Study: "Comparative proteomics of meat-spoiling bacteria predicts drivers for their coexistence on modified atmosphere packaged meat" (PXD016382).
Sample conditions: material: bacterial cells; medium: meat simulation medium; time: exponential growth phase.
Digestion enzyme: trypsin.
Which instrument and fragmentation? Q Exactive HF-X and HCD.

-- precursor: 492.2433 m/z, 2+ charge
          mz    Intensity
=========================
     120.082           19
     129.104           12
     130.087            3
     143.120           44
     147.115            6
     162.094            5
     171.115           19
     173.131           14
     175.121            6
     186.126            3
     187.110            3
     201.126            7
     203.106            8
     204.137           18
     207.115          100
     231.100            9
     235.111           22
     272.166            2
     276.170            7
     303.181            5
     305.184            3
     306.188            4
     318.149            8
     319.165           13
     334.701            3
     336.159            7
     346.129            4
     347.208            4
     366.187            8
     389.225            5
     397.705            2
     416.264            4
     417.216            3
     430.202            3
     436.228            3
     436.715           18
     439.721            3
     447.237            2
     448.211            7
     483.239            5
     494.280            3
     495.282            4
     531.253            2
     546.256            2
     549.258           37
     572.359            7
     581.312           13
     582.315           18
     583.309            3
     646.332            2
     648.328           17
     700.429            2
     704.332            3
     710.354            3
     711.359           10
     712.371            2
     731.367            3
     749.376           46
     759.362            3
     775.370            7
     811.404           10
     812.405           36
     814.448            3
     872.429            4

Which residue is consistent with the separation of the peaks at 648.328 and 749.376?
Peak-to-peak difference 101.048; matches threonine (T), residue mass 101.048.

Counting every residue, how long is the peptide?
Peptide length = 9 residues.

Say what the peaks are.
147.115 y1 +K, 204.137 y2 +G, 319.165 y3 +N[+0.9840], 448.211 y4 +E, 549.258 y5 +T, 648.328 y6 +V, 749.376 y7 +T, 235.111 b2 +SF, 336.159 b3 +T, 129.104 y1-H2O, 130.087 y1-NH3, 186.126 y2-H2O, 187.110 y2-NH3, 430.202 y4-H2O, 531.253 y5-H2O, 731.367 y7-H2O, 366.187 y7-H2O 2+, 439.721 y8-H2O 2+, 318.149 b3-H2O, 417.216 b4-H2O, 207.115 a2, 483.239 parent-H2O 2+, 173.131 int TV-CO, 201.126 int TV, 203.106 int TE-CO, 231.100 int TE, 346.129 int TEN[+0.9840], 120.082 imm F

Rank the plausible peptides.
1. SFTVTEN[+0.9840]GK (confidence 99%)

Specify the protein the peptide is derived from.
Sucrose phosphorylase (gtfA, A0AB35FY39, Leuconostoc gelidum), residues 469 to 477 (shared; other genes: 2).

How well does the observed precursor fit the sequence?
The mass error is +11.5 ppm, as the calculated m/z is 492.2376.

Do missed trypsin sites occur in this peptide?
Zero missed sites.